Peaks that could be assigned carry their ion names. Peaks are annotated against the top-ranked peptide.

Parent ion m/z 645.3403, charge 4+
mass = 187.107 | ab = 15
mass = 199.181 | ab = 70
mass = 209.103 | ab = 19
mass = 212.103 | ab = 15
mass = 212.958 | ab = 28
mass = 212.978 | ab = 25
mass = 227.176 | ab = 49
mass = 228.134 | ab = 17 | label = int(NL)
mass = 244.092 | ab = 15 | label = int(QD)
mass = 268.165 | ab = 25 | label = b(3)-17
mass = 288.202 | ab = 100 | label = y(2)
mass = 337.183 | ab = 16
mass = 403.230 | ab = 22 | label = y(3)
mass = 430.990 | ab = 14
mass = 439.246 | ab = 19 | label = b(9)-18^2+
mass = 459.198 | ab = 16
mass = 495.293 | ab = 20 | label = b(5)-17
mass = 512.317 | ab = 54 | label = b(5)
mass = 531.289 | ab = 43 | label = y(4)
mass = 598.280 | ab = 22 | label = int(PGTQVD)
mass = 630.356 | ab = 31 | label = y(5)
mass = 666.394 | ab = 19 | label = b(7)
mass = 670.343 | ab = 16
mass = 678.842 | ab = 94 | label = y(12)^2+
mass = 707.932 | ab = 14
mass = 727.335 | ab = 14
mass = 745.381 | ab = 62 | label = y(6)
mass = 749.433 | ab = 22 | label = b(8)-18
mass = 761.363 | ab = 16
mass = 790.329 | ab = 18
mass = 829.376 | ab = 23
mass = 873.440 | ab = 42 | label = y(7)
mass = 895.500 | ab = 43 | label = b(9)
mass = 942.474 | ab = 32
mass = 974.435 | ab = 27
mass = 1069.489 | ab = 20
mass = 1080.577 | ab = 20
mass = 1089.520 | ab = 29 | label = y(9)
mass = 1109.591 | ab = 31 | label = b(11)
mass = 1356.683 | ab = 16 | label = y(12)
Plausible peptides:
  KGVNLPGTQVDLPGLSEQDVQDLR: near certain, 99%
Modifications: none
Theoretical neutral mass: 2577.3398 Da
Mass error: -3.0 ppm
Intensity explained: 61%
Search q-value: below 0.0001

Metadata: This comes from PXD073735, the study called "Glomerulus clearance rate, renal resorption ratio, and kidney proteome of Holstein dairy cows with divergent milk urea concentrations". Material from Bos taurus was analysed. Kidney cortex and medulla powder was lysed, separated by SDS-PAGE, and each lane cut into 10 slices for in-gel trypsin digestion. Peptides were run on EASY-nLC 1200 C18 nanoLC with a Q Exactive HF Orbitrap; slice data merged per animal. The sample: strain: German Holstein; material: kidney cortex and medulla; medium: total mixed ration, 15% crude protein. The digest was prepared with trypsin. Run on Q Exactive HF.